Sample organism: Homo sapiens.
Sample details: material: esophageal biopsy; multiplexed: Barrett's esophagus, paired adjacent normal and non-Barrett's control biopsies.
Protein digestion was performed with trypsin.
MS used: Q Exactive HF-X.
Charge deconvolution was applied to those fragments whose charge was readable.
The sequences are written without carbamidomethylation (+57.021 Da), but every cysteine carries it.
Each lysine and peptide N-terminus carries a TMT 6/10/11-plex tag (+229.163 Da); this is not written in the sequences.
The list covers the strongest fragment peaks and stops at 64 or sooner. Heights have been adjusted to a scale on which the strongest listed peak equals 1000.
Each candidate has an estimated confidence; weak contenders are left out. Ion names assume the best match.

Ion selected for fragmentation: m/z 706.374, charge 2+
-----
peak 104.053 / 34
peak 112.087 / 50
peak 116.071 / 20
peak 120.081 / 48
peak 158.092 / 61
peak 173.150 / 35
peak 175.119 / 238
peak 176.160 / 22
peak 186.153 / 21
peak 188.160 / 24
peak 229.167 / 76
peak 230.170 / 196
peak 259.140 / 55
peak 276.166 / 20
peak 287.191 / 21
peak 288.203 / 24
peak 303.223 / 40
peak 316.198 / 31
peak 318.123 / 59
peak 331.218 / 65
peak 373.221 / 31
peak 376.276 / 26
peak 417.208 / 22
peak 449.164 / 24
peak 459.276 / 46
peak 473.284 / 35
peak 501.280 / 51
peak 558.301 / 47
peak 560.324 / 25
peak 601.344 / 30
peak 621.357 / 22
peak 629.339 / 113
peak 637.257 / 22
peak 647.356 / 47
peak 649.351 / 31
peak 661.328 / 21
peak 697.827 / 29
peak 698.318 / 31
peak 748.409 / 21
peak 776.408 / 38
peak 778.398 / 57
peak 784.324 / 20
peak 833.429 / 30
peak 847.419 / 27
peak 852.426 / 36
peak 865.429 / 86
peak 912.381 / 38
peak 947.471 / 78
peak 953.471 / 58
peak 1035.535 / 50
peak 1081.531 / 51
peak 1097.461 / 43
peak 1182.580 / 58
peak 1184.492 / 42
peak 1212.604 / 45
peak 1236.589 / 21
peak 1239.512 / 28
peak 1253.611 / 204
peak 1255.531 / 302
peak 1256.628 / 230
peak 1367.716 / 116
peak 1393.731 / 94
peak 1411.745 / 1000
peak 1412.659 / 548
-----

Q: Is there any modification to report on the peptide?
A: No modification to report.

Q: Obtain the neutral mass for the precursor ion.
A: Neutral mass = 2 × (m/z − 1.00728) = 1410.733 Da.

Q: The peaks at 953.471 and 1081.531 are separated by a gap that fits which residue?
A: The spacing comes out at 128.060. That corresponds to glutamine (Q), residue mass 128.059.

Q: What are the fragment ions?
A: 175.119 [y(1)]; 276.166 [y(2)]; 852.426 [y(8)]; 953.471 [y(9)]; 1081.531 [y(10)]; 331.218 [b(1)]; 459.276 [b(2)]; 560.324 [b(3)]; 647.356 [b(4)]; 778.398 [b(5)]; 865.429 [b(6)]; 1035.535 [b(8)]; 158.092 [y(1)-NH3]; 259.140 [y(2)-NH3]; 417.208 [y(4)-NH3]; 629.339 [b(4)-H2O]; 847.419 [b(6)-H2O]; 303.223 [a(1)]; 1411.745 [prec]; 104.053 [M immonium]; 112.087 [R-NH3 immonium]; 230.170 [whole tag]

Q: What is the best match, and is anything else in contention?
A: TQTSMSLGTTR
How sure: 0.99
Other candidates: none

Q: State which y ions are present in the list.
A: y1, y2, y8, y9 and y10.

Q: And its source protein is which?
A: Mixed lineage kinase domain-like protein (MLKL, Q8NB16), residues 355 to 365.